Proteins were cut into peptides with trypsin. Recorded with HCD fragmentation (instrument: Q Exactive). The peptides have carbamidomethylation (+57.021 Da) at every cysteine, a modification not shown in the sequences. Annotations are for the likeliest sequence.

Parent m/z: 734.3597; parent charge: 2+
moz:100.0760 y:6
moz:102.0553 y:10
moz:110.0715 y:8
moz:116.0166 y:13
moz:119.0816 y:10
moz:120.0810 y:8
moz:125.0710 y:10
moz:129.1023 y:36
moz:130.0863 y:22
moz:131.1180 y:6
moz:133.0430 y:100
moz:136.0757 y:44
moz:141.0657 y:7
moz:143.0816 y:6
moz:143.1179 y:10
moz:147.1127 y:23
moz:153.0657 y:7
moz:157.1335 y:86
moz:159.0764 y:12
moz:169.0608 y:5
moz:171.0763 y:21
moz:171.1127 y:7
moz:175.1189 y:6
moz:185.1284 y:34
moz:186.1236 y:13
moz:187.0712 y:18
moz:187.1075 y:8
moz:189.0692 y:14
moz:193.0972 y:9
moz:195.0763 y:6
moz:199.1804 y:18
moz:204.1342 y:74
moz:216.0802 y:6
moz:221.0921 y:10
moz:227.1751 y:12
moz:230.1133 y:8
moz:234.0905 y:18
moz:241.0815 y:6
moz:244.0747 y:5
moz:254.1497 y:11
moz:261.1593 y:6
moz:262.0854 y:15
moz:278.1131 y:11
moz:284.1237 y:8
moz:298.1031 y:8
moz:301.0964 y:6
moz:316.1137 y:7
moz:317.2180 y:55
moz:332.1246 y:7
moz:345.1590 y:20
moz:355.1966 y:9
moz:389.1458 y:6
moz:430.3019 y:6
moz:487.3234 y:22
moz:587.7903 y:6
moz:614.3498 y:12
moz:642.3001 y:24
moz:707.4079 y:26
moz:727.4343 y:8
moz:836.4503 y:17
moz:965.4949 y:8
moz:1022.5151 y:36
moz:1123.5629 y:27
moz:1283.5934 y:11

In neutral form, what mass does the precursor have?
Taking the proton mass 1.00728 off the m/z and then multiplying by 2 gives 1466.705 Da.

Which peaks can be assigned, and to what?
mz,ion
102.0553,imm. E
129.1023,y1-H2O
130.0863,y1-NH3
133.0430,imm. C(cam)
136.0757,imm. Y
141.0657,TG-H2O internal
143.1179,GI-CO internal
147.1127,y1
157.1335,a2
159.0764,TG internal
169.0608,GE-H2O internal
171.1127,GI internal
185.1284,b2
186.1236,y2-H2O
187.0712,GE internal
187.1075,y2-NH3
193.0972,GY-CO internal
199.1804,IL-CO internal
204.1342,y2
221.0921,GY internal
227.1751,IL internal
234.0905,CT-CO internal
244.0747,CT-H2O internal
262.0854,CT internal
278.1131,GYG internal
298.1031,GEE-H2O internal
316.1137,GEE internal
317.2180,y3
345.1590,b3
430.3019,y4
487.3234,y5
642.3001,y12^2
707.4079,y7
836.4503,y8
965.4949,y9
1022.5151,y10
1123.5629,y11
1283.5934,y12

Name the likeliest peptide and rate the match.
ALCTGEEGYGILGK (firm)

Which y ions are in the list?
y1, y2, y3, y4, y5, y7, y8, y9, y10, y11 and y12.

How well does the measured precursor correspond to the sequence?
We calculate m/z 734.3610, so the error is -1.8 ppm.

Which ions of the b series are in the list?
b2 and b3.

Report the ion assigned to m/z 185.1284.
m/z 185.1284 = b2; the first 2 residues (AL), charge 1+.